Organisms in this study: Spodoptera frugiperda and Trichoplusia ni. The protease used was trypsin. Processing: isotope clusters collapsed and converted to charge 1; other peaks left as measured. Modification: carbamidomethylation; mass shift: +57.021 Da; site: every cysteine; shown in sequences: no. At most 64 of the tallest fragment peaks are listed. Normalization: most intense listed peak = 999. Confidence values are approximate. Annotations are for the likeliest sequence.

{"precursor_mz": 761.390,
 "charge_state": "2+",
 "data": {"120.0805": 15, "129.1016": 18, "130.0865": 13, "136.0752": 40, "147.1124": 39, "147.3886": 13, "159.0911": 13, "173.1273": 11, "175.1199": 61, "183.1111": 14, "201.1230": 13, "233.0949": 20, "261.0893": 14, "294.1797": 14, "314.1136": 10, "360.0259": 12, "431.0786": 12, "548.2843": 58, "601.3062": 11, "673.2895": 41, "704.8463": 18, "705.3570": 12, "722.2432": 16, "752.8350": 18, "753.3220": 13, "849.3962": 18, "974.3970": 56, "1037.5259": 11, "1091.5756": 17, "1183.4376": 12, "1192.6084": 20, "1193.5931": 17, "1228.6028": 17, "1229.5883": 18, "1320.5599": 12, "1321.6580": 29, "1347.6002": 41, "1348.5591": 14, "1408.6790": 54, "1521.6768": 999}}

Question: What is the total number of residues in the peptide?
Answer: The peptide has 12 residues.

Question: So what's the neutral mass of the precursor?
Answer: The m/z less the proton mass (1.00728), all multiplied by 2, is 1520.765 Da.

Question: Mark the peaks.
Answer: 147.1124 is y1 +K; 294.1797 is y2 +F; 1091.5756 is y8; 1192.6084 is y9 +T; 1321.6580 is y10 +E; 1408.6790 is y11 +S; 704.8463 is y11(2+); 201.1230 is b2 +LS; 1228.6028 is b10; 129.1016 is y1-H2O; 130.0865 is y1-NH3; 183.1111 is b2-H2O; 173.1273 is a2; 120.0805 is F immonium; 136.0752 is Y immonium

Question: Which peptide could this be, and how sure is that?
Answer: LSETSFRPFYFK
Confidence in the match: 0.99

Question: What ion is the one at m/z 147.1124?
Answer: The peak at m/z 147.1124 is the ion y1, which here means the last residue (K), charge 1+.

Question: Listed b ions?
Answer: b2 and b10.

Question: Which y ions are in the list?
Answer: y1, y2, y8, y9, y10 and y11.